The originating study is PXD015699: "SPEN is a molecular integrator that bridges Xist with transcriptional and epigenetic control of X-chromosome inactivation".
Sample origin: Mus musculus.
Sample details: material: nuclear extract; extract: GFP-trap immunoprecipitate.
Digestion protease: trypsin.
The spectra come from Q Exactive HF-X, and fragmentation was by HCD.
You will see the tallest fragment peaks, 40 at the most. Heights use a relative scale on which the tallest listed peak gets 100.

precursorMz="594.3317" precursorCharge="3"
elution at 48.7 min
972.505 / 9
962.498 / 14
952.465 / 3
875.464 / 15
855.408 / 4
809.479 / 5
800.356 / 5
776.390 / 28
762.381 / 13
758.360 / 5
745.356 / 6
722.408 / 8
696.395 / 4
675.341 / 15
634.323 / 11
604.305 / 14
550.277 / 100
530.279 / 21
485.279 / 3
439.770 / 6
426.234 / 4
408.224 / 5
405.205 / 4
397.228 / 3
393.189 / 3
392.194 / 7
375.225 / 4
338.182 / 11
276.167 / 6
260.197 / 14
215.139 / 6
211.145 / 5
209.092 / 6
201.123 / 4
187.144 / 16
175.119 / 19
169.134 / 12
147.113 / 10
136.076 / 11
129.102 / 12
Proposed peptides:
#1 VPLEKEIPVTAAQETR	99%
Modified residues: none
Calculated monoisotopic mass: 1779.9731 Da
Mass error: +0.1 ppm
Bond coverage: 9 of 15
Protein's organism: Mus musculus
Observed mass: 1779.973 Da
Labelled peaks:
169.134,a2
175.119,y1
276.167,y2
405.205,y3
604.305,y5
675.341,y6
696.395,b6
776.390,y7
809.479,b7
875.464,y8
972.505,y9